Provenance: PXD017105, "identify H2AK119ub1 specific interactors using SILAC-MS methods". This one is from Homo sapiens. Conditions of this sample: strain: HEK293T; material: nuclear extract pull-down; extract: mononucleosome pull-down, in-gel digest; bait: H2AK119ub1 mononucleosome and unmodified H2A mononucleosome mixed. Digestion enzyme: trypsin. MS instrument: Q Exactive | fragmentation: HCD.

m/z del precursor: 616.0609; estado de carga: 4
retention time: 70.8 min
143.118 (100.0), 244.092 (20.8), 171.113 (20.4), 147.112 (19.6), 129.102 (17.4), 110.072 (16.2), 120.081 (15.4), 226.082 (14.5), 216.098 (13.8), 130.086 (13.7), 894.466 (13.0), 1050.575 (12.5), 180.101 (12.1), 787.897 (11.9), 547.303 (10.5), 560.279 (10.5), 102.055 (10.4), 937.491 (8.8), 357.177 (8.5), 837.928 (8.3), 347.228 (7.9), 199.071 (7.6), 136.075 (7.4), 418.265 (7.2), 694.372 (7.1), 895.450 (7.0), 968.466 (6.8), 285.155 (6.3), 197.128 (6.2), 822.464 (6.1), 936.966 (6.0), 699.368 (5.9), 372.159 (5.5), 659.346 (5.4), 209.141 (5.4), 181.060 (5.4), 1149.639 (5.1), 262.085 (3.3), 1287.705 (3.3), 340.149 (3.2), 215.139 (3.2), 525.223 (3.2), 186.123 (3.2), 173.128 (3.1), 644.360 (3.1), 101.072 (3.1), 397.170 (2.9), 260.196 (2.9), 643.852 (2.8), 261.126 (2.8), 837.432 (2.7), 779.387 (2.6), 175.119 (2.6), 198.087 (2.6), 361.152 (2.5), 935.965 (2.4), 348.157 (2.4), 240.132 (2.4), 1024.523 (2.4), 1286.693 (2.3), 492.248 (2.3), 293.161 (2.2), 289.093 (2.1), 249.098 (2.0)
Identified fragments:
147.11 → y1
260.20 → y2
347.23 → y3
418.27 → y4
547.30 → y5
694.37 → y6
822.46 → y7
937.49 → y8
1050.58 → y9
1149.64 → y10
1286.69 → y11
643.85 → y11²⁺
787.90 → y13²⁺
837.43 → y14²⁺
894.47 → y15²⁺
1024.52 → y17²⁺
171.11 → b2
285.16 → b3
129.10 → y1-H2O
130.09 → y1-NH3
699.37 → y12-NH3²⁺
779.39 → y13-NH3²⁺
397.17 → b4-NH3
143.12 → a2
216.10 → int(NE-CO)
226.08 → int(NE-H2O)
244.09 → int(NE)
261.13 → int(LM[+15.9949])
262.09 → int(M[+15.9949]N)
289.09 → int(C[+57.0215]Q)
357.18 → int(LNE)
361.15 → int(M[+15.9949]NV)
525.22 → int(VC[+57.0215]QH)
101.07 → imm Q
102.06 → imm E
110.07 → imm H
120.08 → imm F
1287.71 → y11+i
Putative peptide: GLNELM[+15.9949]NVC[+57.0215]QHVLDKFEASIK (very strong, 99%)
Modifications: oxidation on M6 and carbamidomethylation on C9; Monoisotopic mass: 2460.2141 Da; Explained intensity: 76%; Protein match: DNA-directed RNA polymerases I and III subunit RPAC2 (POLR1D, P0DPB6); Observed mass: 2460.214 Da